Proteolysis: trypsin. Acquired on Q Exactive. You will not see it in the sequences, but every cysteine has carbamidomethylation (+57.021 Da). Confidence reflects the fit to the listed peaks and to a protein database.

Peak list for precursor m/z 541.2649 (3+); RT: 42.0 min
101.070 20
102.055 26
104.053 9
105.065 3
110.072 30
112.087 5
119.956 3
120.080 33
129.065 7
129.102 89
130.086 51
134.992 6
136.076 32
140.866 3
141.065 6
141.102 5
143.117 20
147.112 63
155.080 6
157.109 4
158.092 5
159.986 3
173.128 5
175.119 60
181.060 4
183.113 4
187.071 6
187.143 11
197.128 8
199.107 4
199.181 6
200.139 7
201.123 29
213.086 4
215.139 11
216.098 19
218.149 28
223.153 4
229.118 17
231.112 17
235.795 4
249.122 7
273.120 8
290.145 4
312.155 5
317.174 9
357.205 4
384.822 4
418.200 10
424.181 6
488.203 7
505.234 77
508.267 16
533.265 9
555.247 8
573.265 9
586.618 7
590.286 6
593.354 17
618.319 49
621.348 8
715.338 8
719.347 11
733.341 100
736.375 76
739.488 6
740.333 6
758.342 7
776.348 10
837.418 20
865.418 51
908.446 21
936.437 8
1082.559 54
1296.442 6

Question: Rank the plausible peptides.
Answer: EFKADQGIDLSQDR
ID confidence: secure, 99%

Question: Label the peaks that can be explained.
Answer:
175.119: y1
290.145: y2
418.200: y3
505.234: y4
618.319: y5
733.341: y6
719.347: b6
776.348: b7
157.109: y1-H2O
158.092: y1-NH3
273.120: y2-NH3
488.203: y4-NH3
715.338: y6-H2O
573.265: b5-H2O
758.342: b7-H2O
102.055: a1
249.122: a2
101.070: imm(Q)
112.087: imm(R-NH3)
120.080: imm(F)
Probably mixed in: RFGFIDEAK (2+, m/z 541.79): y1 147.112, y2 218.149, b4 508.267, b5 621.348, b6 736.375, b7 865.418